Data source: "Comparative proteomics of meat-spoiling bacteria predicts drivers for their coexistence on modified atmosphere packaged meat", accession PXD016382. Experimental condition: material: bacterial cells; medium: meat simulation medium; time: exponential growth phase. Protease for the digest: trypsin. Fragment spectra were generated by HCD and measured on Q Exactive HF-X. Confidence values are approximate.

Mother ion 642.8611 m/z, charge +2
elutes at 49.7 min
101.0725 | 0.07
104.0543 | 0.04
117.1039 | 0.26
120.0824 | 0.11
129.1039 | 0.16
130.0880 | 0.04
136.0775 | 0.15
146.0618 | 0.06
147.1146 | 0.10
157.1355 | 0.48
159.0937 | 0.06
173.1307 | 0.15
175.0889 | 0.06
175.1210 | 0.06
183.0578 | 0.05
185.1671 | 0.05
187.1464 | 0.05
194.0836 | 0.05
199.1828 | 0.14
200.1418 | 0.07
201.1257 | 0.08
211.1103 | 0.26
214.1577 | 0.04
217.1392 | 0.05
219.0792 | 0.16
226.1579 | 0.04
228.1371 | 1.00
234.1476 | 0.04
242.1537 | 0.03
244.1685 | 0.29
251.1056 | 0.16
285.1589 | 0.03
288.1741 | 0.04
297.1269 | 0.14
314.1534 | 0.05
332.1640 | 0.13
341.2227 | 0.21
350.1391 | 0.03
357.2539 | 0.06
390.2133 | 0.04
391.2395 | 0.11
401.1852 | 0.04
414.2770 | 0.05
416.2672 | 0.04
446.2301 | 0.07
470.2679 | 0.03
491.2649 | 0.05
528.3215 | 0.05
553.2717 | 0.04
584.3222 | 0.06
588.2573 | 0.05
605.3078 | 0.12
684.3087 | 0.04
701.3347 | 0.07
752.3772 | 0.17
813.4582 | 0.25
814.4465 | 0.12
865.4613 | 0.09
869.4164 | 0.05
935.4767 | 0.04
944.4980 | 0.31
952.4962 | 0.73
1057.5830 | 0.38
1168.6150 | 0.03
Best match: VQIMGDINGLPK, probability 99%
Modified residues: none
Molecular formula: C56H97N15O17S
Mass error: +13.1 ppm
Matched intensity: 43%
Backbone bonds with an ion: 8 of 11
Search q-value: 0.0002
Neutral mass: 1283.708 Da
Explained peaks: 101.0725 (immonium Q), 104.0543 (immonium M), 129.1039 (y1-H2O), 130.0880 (y1-NH3), 147.1146 (y1), 200.1418 (a2), 211.1103 (b2-NH3), 226.1579 (y2-H2O), 228.1371 (b2), 244.1685 (y2), 285.1589 (int(ING)), 341.2227 (b3), 357.2539 (y3), 414.2770 (y4), 528.3215 (y5), 584.3222 (y11-H2O^2+), 813.4582 (y8), 944.4980 (y9), 1057.5830 (y10), 1168.6150 (y11-NH3)